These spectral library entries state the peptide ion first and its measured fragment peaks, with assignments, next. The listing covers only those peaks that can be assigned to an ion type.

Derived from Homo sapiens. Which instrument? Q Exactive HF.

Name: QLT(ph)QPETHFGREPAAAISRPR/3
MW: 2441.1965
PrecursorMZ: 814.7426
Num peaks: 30
101.071 104 a1
102.055 108 Imm-E
110.072 102 Imm-H
175.119 122 y1
214.155 199 a2
224.139 80 b2-H2O
225.123 118 b2-NH3
242.150 84 b2
272.172 153 y2
325.187 395 b3-H3PO4
453.245 80 b4-H3PO4
469.779 112 y9++
640.860 118 y12++
674.018 125 y18+++
674.360 238 y18+++ isotope
714.396 173 y13++
774.409 102 y14-NH3++
774.907 138 y14-NH3++ isotope
782.082 535 parent-H3PO4+++
782.924 150 y14++
808.736 128 parent-H2O+++
809.068 214 parent-NH3+++
824.942 96 y15-NH3++
833.448 177 y15++
937.493 199 y17-H2O++
937.990 381 y17-NH3++
938.480 327 y17-NH3++ isotope
946.498 999 y17++
1010.522 196 y18++
1052.043 353 y19-H3PO4++
Reliability: 0.98

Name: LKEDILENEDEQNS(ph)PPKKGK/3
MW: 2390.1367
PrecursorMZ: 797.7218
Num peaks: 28
101.071 36 Imm-Q
102.055 57 Imm-E
129.102 999 y1-H2O
130.087 53 y1-NH3
147.113 48 y1
204.135 96 y2
242.187 120 b2
323.208 53 internal-PPK
332.229 89 y3
358.161 99 internal-EDI
371.229 70 b3
451.304 56 internal-PPKK
486.256 78 b4
557.378 38 y5
599.341 61 b5
654.430 362 y6
655.816 36 b11-H2O++
791.379 39 y14-H3PO4++
791.880 42 y14-H3PO4++ isotope
837.494 59 y8-H3PO4
847.924 120 y15-H3PO4++
896.911 35 y15++
904.467 48 y16-H3PO4++
953.461 37 y16++
961.972 75 y17-H3PO4++
1026.506 155 y18-H3PO4++
1075.491 45 y18++
1090.538 35 y19-H3PO4++
Reliability: 0.99